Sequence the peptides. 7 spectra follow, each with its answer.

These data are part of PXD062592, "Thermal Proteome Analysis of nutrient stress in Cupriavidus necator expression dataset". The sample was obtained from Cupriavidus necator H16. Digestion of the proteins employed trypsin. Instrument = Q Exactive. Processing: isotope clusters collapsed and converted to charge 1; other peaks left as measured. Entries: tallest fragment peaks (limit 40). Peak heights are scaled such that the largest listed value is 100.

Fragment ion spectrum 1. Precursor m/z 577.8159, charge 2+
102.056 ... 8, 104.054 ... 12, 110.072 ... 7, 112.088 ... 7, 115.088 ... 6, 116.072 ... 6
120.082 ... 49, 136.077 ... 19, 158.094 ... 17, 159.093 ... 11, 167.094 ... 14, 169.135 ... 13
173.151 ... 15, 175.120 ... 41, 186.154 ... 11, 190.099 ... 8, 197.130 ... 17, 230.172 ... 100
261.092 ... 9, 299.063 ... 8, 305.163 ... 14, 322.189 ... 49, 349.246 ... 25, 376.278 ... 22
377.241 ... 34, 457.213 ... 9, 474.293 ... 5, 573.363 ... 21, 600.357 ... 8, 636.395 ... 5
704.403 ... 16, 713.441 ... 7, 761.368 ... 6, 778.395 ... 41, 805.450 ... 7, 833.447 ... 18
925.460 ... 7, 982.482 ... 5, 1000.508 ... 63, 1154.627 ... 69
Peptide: (tmt)-FPVMEFR, probability 98%
Interpreted peaks:
102.056 ... 8 <immonium E>, 104.054 ... 12 <immonium M>, 110.072 ... 7 <unassigned>, 112.088 ... 7 <immonium R-NH3>, 115.088 ... 6 <unassigned>, 116.072 ... 6 <unassigned>
120.082 ... 49 <immonium F>, 136.077 ... 19 <unassigned>, 158.094 ... 17 <y1-NH3>, 159.093 ... 11 <unassigned>, 167.094 ... 14 <unassigned>, 169.135 ... 13 <int(PV-CO)>
173.151 ... 15 <unassigned>, 175.120 ... 41 <y1>, 186.154 ... 11 <unassigned>, 190.099 ... 8 <unassigned>, 197.130 ... 17 <int(PV)>, 230.172 ... 100 <tag ion>
261.092 ... 9 <int(ME)>, 299.063 ... 8 <unassigned>, 305.163 ... 14 <y2-NH3>, 322.189 ... 49 <y2>, 349.246 ... 25 <a1>, 376.278 ... 22 <unassigned>
377.241 ... 34 <b1>, 457.213 ... 9 <int(PVME)>, 474.293 ... 5 <b2>, 573.363 ... 21 <b3>, 600.357 ... 8 <unassigned>, 636.395 ... 5 <unassigned>
704.403 ... 16 <b4>, 713.441 ... 7 <unassigned>, 761.368 ... 6 <y6-NH3>, 778.395 ... 41 <y6>, 805.450 ... 7 <a5>, 833.447 ... 18 <b5>
925.460 ... 7 <unassigned>, 982.482 ... 5 <unassigned>, 1000.508 ... 63 <unassigned>, 1154.627 ... 69 <precursor>

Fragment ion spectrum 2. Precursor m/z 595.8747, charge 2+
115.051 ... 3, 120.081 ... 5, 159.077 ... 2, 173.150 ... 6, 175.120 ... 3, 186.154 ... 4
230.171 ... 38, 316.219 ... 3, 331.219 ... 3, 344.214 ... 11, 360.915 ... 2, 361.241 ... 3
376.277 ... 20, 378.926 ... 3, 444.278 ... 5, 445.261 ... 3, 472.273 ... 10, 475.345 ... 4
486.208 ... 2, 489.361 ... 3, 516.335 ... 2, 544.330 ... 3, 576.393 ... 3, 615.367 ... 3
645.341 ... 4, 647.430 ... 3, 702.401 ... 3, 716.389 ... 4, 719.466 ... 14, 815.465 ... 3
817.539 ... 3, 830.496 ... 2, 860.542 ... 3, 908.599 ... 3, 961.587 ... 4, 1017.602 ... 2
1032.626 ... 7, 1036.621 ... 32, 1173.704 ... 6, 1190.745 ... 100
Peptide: (tmt)-TGGVASLK(tmt), probability 90%
Interpreted peaks:
115.051 ... 3 <unassigned>, 120.081 ... 5 <unassigned>, 159.077 ... 2 <unassigned>, 173.150 ... 6 <unassigned>, 175.120 ... 3 <unassigned>, 186.154 ... 4 <unassigned>
230.171 ... 38 <tag ion>, 316.219 ... 3 <unassigned>, 331.219 ... 3 <b1>, 344.214 ... 11 <unassigned>, 360.915 ... 2 <unassigned>, 361.241 ... 3 <unassigned>
376.277 ... 20 <y1>, 378.926 ... 3 <unassigned>, 444.278 ... 5 <unassigned>, 445.261 ... 3 <b3>, 472.273 ... 10 <unassigned>, 475.345 ... 4 <unassigned>
486.208 ... 2 <unassigned>, 489.361 ... 3 <y2>, 516.335 ... 2 <a4>, 544.330 ... 3 <b4>, 576.393 ... 3 <y3>, 615.367 ... 3 <b5>
645.341 ... 4 <unassigned>, 647.430 ... 3 <y4>, 702.401 ... 3 <b6>, 716.389 ... 4 <unassigned>, 719.466 ... 14 <unassigned>, 815.465 ... 3 <unassigned>
817.539 ... 3 <unassigned>, 830.496 ... 2 <unassigned>, 860.542 ... 3 <y7>, 908.599 ... 3 <unassigned>, 961.587 ... 4 <unassigned>, 1017.602 ... 2 <unassigned>
1032.626 ... 7 <unassigned>, 1036.621 ... 32 <unassigned>, 1173.704 ... 6 <unassigned>, 1190.745 ... 100 <precursor>

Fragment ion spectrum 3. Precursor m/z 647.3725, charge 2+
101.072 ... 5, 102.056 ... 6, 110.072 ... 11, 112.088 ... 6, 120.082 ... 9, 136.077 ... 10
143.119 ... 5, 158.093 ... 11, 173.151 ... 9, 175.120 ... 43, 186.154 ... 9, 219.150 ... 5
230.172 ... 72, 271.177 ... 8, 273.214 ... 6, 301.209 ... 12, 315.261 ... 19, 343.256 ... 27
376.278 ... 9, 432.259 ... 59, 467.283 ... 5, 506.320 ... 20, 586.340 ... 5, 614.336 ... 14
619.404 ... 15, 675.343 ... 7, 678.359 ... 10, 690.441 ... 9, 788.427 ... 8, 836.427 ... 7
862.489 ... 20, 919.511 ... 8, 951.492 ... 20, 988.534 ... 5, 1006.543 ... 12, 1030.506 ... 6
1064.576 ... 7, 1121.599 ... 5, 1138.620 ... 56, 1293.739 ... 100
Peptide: (tmt)-LYLAGDGSIR, probability 99%
Interpreted peaks:
101.072 ... 5 <unassigned>, 102.056 ... 6 <unassigned>, 110.072 ... 11 <unassigned>, 112.088 ... 6 <immonium R-NH3>, 120.082 ... 9 <unassigned>, 136.077 ... 10 <immonium Y>
143.119 ... 5 <unassigned>, 158.093 ... 11 <y1-NH3>, 173.151 ... 9 <unassigned>, 175.120 ... 43 <y1>, 186.154 ... 9 <unassigned>, 219.150 ... 5 <unassigned>
230.172 ... 72 <tag ion>, 271.177 ... 8 <y2-NH3>, 273.214 ... 6 <unassigned>, 301.209 ... 12 <unassigned>, 315.261 ... 19 <a1>, 343.256 ... 27 <b1>
376.278 ... 9 <unassigned>, 432.259 ... 59 <y4>, 467.283 ... 5 <unassigned>, 506.320 ... 20 <b2>, 586.340 ... 5 <unassigned>, 614.336 ... 14 <unassigned>
619.404 ... 15 <b3>, 675.343 ... 7 <y7>, 678.359 ... 10 <unassigned>, 690.441 ... 9 <b4>, 788.427 ... 8 <y8>, 836.427 ... 7 <unassigned>
862.489 ... 20 <b6>, 919.511 ... 8 <b7>, 951.492 ... 20 <y9>, 988.534 ... 5 <b8-H2O>, 1006.543 ... 12 <b8>, 1030.506 ... 6 <unassigned>
1064.576 ... 7 <unassigned>, 1121.599 ... 5 <unassigned>, 1138.620 ... 56 <unassigned>, 1293.739 ... 100 <precursor>

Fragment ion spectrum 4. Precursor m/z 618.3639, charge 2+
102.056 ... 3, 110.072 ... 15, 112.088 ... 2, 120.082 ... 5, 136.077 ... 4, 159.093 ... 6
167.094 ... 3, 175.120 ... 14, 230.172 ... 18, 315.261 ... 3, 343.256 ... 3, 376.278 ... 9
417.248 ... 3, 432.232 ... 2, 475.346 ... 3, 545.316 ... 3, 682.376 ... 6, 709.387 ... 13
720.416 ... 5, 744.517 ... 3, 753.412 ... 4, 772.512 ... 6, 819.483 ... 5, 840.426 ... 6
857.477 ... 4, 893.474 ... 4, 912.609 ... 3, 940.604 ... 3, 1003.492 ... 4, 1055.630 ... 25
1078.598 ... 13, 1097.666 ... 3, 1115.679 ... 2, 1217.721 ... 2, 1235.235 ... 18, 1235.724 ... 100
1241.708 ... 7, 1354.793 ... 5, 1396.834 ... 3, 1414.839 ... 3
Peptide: (tmt)-IFVTEIER, probability 90%
Interpreted peaks:
102.056 ... 3 <immonium E>, 110.072 ... 15 <unassigned>, 112.088 ... 2 <immonium R-NH3>, 120.082 ... 5 <immonium F>, 136.077 ... 4 <unassigned>, 159.093 ... 6 <unassigned>
167.094 ... 3 <unassigned>, 175.120 ... 14 <y1>, 230.172 ... 18 <tag ion>, 315.261 ... 3 <a1>, 343.256 ... 3 <b1>, 376.278 ... 9 <unassigned>
417.248 ... 3 <y3>, 432.232 ... 2 <unassigned>, 475.346 ... 3 <unassigned>, 545.316 ... 3 <unassigned>, 682.376 ... 6 <unassigned>, 709.387 ... 13 <unassigned>
720.416 ... 5 <unassigned>, 744.517 ... 3 <unassigned>, 753.412 ... 4 <unassigned>, 772.512 ... 6 <unassigned>, 819.483 ... 5 <b5>, 840.426 ... 6 <unassigned>
857.477 ... 4 <unassigned>, 893.474 ... 4 <y7>, 912.609 ... 3 <unassigned>, 940.604 ... 3 <unassigned>, 1003.492 ... 4 <unassigned>, 1055.630 ... 25 <unassigned>
1078.598 ... 13 <unassigned>, 1097.666 ... 3 <unassigned>, 1115.679 ... 2 <unassigned>, 1217.721 ... 2 <unassigned>, 1235.235 ... 18 <unassigned>, 1235.724 ... 100 <precursor>
1241.708 ... 7 <unassigned>, 1354.793 ... 5 <unassigned>, 1396.834 ... 3 <unassigned>, 1414.839 ... 3 <unassigned>

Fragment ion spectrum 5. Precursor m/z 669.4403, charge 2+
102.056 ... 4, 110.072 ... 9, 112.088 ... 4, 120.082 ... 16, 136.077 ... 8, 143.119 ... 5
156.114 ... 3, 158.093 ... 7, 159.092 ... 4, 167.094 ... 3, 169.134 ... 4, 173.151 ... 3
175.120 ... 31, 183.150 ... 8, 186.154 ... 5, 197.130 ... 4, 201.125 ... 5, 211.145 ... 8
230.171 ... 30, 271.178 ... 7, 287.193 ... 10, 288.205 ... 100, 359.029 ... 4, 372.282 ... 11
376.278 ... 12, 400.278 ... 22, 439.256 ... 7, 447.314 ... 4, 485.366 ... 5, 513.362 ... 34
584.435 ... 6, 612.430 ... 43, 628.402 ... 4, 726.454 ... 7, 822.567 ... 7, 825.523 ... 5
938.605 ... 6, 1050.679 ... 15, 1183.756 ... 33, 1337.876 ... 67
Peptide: (tmt)-GIIVPIIDLR, probability 99%
Interpreted peaks:
102.056 ... 4 <unassigned>, 110.072 ... 9 <unassigned>, 112.088 ... 4 <immonium R-NH3>, 120.082 ... 16 <unassigned>, 136.077 ... 8 <unassigned>, 143.119 ... 5 <unassigned>
156.114 ... 3 <unassigned>, 158.093 ... 7 <y1-NH3>, 159.092 ... 4 <unassigned>, 167.094 ... 3 <unassigned>, 169.134 ... 4 <int(VP-CO)>, 173.151 ... 3 <unassigned>
175.120 ... 31 <y1>, 183.150 ... 8 <int(PI-CO)>, 186.154 ... 5 <unassigned>, 197.130 ... 4 <int(VP)>, 201.125 ... 5 <unassigned>, 211.145 ... 8 <int(PI)>
230.171 ... 30 <tag ion>, 271.178 ... 7 <y2-NH3>, 287.193 ... 10 <b1>, 288.205 ... 100 <y2>, 359.029 ... 4 <unassigned>, 372.282 ... 11 <a2>
376.278 ... 12 <unassigned>, 400.278 ... 22 <b2>, 439.256 ... 7 <int(PIID)>, 447.314 ... 4 <unassigned>, 485.366 ... 5 <a3>, 513.362 ... 34 <b3>
584.435 ... 6 <a4>, 612.430 ... 43 <b4>, 628.402 ... 4 <unassigned>, 726.454 ... 7 <y6>, 822.567 ... 7 <b6>, 825.523 ... 5 <y7>
938.605 ... 6 <y8>, 1050.679 ... 15 <b8>, 1183.756 ... 33 <unassigned>, 1337.876 ... 67 <precursor>

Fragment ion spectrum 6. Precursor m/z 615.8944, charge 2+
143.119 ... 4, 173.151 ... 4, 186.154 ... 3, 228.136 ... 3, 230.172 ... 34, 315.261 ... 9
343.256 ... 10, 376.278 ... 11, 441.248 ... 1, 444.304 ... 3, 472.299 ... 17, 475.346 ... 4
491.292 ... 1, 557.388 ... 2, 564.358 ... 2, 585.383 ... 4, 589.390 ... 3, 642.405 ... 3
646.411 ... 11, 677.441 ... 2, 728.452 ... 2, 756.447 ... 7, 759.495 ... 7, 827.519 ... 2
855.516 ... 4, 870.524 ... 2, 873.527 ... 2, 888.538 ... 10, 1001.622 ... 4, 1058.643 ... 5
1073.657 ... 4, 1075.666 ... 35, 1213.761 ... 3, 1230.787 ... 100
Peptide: (tmt)-IEIGNVK(tmt), probability 99%
Interpreted peaks:
143.119 ... 4 <unassigned>, 173.151 ... 4 <unassigned>, 186.154 ... 3 <unassigned>, 228.136 ... 3 <unassigned>, 230.172 ... 34 <tag ion>, 315.261 ... 9 <a1>
343.256 ... 10 <b1>, 376.278 ... 11 <y1>, 441.248 ... 1 <unassigned>, 444.304 ... 3 <a2>, 472.299 ... 17 <b2>, 475.346 ... 4 <y2>
491.292 ... 1 <unassigned>, 557.388 ... 2 <a3>, 564.358 ... 2 <unassigned>, 585.383 ... 4 <b3>, 589.390 ... 3 <y3>, 642.405 ... 3 <b4>
646.411 ... 11 <y4>, 677.441 ... 2 <unassigned>, 728.452 ... 2 <a5>, 756.447 ... 7 <b5>, 759.495 ... 7 <y5>, 827.519 ... 2 <a6>
855.516 ... 4 <b6>, 870.524 ... 2 <y6-H2O>, 873.527 ... 2 <unassigned>, 888.538 ... 10 <y6>, 1001.622 ... 4 <unassigned>, 1058.643 ... 5 <unassigned>
1073.657 ... 4 <unassigned>, 1075.666 ... 35 <unassigned>, 1213.761 ... 3 <unassigned>, 1230.787 ... 100 <precursor>

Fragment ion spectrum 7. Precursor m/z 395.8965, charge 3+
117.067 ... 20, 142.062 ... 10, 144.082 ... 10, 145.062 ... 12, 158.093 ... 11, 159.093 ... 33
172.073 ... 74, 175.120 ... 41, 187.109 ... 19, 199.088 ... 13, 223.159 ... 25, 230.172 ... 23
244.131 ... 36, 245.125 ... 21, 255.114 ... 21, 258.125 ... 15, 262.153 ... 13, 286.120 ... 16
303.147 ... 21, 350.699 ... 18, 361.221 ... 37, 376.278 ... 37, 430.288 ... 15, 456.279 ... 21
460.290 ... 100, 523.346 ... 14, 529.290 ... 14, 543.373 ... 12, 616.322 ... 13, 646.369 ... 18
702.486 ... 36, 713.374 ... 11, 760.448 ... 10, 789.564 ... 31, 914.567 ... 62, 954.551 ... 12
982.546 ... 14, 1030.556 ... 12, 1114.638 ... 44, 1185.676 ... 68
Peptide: (tmt)-RSPSWRPA, probability 90%
Interpreted peaks:
117.067 ... 20 <unassigned>, 142.062 ... 10 <unassigned>, 144.082 ... 10 <unassigned>, 145.062 ... 12 <unassigned>, 158.093 ... 11 <unassigned>, 159.093 ... 33 <immonium W>
172.073 ... 74 <unassigned>, 175.120 ... 41 <unassigned>, 187.109 ... 19 <y2>, 199.088 ... 13 <unassigned>, 223.159 ... 25 <unassigned>, 230.172 ... 23 <tag ion>
244.131 ... 36 <unassigned>, 245.125 ... 21 <unassigned>, 255.114 ... 21 <unassigned>, 258.125 ... 15 <unassigned>, 262.153 ... 13 <unassigned>, 286.120 ... 16 <unassigned>
303.147 ... 21 <unassigned>, 350.699 ... 18 <unassigned>, 361.221 ... 37 <unassigned>, 376.278 ... 37 <unassigned>, 430.288 ... 15 <unassigned>, 456.279 ... 21 <b2-NH3>
460.290 ... 100 <unassigned>, 523.346 ... 14 <unassigned>, 529.290 ... 14 <y4>, 543.373 ... 12 <unassigned>, 616.322 ... 13 <y5>, 646.369 ... 18 <unassigned>
702.486 ... 36 <unassigned>, 713.374 ... 11 <y6>, 760.448 ... 10 <unassigned>, 789.564 ... 31 <unassigned>, 914.567 ... 62 <unassigned>, 954.551 ... 12 <unassigned>
982.546 ... 14 <b6-NH3>, 1030.556 ... 12 <unassigned>, 1114.638 ... 44 <unassigned>, 1185.676 ... 68 <precursor>